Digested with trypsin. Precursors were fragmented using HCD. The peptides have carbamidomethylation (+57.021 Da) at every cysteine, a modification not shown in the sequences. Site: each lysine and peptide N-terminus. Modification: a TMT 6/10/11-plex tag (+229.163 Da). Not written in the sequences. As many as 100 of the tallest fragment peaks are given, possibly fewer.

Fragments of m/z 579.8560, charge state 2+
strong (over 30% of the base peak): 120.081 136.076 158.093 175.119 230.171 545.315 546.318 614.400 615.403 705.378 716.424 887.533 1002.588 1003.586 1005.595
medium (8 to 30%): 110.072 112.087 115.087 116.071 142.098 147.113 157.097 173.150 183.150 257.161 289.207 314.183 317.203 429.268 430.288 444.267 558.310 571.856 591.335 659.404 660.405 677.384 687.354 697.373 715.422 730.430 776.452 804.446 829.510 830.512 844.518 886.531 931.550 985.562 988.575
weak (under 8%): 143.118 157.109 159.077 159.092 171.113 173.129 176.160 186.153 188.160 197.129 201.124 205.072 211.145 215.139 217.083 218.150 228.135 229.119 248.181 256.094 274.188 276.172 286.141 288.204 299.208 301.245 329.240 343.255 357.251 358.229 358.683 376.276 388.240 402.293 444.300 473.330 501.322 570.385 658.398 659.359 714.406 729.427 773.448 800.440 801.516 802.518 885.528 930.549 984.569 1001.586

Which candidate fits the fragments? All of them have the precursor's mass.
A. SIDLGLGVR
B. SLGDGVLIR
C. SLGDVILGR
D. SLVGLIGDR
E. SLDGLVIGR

It is A, SIDLGLGVR.

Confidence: confident, 99%
Explained peaks: {"y1": 175.119, "cleaved tag": 230.171, "b3": 545.315, "y1-NH3": 158.093, "y6": 614.400, "b1": 317.203, "b5": 715.422, "Imm-R-NH3": 112.087, "y3-NH3": 314.183, "a1": 289.207, "y2-NH3": 257.161, "b2": 430.288, "DLG internal": 286.141, "b4": 658.398, "a2": 402.293, "b7": 885.528, "y7": 729.427, "y2": 274.188, "GLG internal": 228.135, "y1-H2O": 157.109}